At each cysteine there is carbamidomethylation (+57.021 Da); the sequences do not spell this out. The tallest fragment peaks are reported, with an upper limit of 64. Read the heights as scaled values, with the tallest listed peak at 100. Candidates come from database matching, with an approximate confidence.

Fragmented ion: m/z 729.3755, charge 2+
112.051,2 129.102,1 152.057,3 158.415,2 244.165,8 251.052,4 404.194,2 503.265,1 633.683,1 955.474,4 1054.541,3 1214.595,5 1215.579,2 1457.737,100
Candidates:
#1 AELERNLEVCPK (0.90)
Mods: only the fixed ones; Elemental formula: C61H104N18O21S; Theoretical neutral mass: 1456.7344 Da
Peaks accounted for: y1-18 at 129.102 | y2 at 244.165 | y3 at 404.194 | y4 at 503.265 | b8 at 955.474 | b9 at 1054.541 | b10 at 1214.595 | precursor at 1457.737

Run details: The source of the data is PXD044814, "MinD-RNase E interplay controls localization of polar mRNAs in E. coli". Organism of origin: Escherichia coli. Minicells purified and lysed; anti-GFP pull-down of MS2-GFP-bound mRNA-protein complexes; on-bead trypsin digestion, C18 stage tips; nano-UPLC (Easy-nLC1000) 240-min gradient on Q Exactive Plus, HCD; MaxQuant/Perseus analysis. The sample: strain: chi1488 (minicell-producing); material: minicells (cell poles); extract: anti-GFP pull-down of MS2-GFP-bound RNA, on-bead tryptic digest. The peptides result from digestion with trypsin. Spectrometer: Q Exactive Plus. The peak lists were processed by MaxQuant, which moves fragments of known charge to their 1+ m/z.